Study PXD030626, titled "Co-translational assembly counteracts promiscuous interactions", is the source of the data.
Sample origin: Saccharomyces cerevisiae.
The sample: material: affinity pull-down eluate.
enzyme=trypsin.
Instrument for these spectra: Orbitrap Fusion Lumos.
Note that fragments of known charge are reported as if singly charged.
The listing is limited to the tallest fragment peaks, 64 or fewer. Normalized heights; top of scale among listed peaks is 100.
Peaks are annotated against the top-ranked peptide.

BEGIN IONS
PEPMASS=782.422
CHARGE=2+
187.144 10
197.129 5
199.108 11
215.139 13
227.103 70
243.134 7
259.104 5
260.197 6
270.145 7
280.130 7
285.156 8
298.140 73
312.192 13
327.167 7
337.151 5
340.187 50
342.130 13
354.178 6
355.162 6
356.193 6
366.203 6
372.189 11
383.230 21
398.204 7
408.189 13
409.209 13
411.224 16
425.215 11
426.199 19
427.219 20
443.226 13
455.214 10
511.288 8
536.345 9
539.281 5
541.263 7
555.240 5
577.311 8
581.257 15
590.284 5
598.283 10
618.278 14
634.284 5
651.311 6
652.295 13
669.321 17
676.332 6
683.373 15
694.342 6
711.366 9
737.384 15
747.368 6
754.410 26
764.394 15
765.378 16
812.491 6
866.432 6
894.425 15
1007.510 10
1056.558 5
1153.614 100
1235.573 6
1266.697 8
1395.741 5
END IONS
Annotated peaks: {"y2+": 260.197, "a3+": 270.145, "b3-H2O+": 280.130, "b3+": 298.140, "internal PEI": 340.187, "internal PED": 342.130, "a4+": 383.230, "b4+": 411.224, "internal IPED": 455.214, "y4+": 536.345, "y9++": 577.311, "internal PEDLY": 618.278, "y6+": 812.491, "y8+": 1056.558, "y9+": 1153.614, "y10+": 1266.697, "y11+": 1395.741}
Leading candidate: APEIPEDLYYLIK
Estimated probability: 99%
Modifications: none
Chemical formula: C75H114N14O22
Monoisotopic mass: 1562.8232 Da
Matched intensity: 40%
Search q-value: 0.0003
From protein: Small ribosomal subunit protein uS15 (RPS13, P05756)
Location: 81-93
Cleavage: one end was not made by the enzyme